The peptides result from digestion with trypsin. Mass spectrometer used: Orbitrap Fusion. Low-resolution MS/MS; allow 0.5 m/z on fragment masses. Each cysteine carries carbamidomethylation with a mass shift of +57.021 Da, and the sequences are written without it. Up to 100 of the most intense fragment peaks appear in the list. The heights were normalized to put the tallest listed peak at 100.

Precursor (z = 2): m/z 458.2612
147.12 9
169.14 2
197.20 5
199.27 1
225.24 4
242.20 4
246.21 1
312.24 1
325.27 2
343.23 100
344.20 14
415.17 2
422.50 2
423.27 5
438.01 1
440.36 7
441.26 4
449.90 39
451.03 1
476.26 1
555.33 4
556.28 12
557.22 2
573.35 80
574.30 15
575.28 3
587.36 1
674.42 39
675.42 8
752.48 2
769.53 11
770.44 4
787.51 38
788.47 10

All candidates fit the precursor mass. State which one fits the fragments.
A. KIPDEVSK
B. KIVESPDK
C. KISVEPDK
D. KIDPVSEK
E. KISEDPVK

KISEDPVK, candidate E. Counting the matched b and y ions gives 5 for A, 7 for B, 7 for C, 5 for D and 9 for E.

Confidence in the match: 99%
Peak labels: 343.23 y3+; 573.35 b5+; 674.42 y6+; 787.51 y7+; 574.30 b5+ M+1; 556.28 b5-NH3+; 769.53 b7+; 788.47 y7+ M+1; 147.12 y1+; 675.42 y6+ M+1; 242.20 b2+; 555.33 b5-H2O+; 225.24 b2-NH3+; 557.22 b5-NH3+ M+1; 325.27 y3-H2O+; 752.48 b7-NH3+; 246.21 y2+; 312.24 b3-NH3+